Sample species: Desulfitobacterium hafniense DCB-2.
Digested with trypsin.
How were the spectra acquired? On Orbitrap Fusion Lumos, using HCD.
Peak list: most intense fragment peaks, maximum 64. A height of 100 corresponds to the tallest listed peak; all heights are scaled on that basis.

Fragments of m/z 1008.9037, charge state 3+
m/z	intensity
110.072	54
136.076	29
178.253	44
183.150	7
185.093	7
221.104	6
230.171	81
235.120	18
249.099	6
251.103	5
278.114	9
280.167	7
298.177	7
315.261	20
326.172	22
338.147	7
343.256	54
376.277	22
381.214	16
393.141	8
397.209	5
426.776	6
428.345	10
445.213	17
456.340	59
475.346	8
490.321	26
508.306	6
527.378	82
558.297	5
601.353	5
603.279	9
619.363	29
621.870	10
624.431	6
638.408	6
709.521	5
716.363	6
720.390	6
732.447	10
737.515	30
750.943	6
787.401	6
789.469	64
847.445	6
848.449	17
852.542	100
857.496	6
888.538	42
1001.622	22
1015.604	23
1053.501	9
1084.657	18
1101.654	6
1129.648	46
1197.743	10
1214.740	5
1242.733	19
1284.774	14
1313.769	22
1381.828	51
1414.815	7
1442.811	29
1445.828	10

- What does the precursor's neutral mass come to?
  The calculation (m/z − 1.00728) × 3 returns 3023.689 Da.

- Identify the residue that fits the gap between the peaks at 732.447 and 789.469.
  Difference 57.022, in line with glycine (G) (residue mass 57.021).

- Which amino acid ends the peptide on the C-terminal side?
  That is lysine (K).

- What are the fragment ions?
  * 376.277 = y1
* 490.321 = y2
* 619.363 = y3
* 732.447 = y4
* 789.469 = y5
* 888.538 = y6
* 1001.622 = y7
* 1445.828 = y11
* 343.256 = b1
* 456.340 = b2
* 527.378 = b3
* 624.431 = b4
* 737.515 = b5
* 852.542 = b6
* 1015.604 = b7
* 1129.648 = b8
* 1242.733 = b9
* 1313.769 = b10
* 1442.811 = b11
* 601.353 = y3-H2O
* 1084.657 = y8-CH4SO
* 1197.743 = y9-CH4SO
* 1284.774 = y10-CH4SO
* 1381.828 = y11-CH4SO
* 315.261 = a1
* 428.345 = a2
* 709.521 = a5
* 1101.654 = a8
* 1214.740 = a9
* 1414.815 = a11
* 185.093 = PS internal
* 235.120 = HP internal
* 278.114 = YN internal
* 280.167 = PSL-H2O internal
* 298.177 = PSL internal
* 326.172 = PID internal
* 338.147 = AEH internal
* 393.141 = DYN internal
* 397.209 = APID internal
* 445.213 = PSLM(ox) internal
* 558.297 = PSLM(ox)I internal
* 603.279 = PIDYN internal
* 716.363 = PIDYNL internal
* 110.072 = immonium H
* 136.076 = immonium Y
* 230.171 = whole tag

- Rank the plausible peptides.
  (tmt)-LIAPIDYNLAEHPSLM(ox)IVGIENK(tmt)
Confidence: 0.99

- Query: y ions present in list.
  y1, y2, y3, y4, y5, y6, y7 and y11.

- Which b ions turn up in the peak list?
  b1, b2, b3, b4, b5, b6, b7, b8, b9, b10 and b11.

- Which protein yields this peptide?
  Metal dependent phosphohydrolase (Dhaf_3336, B8G2K4), residues 334 to 356.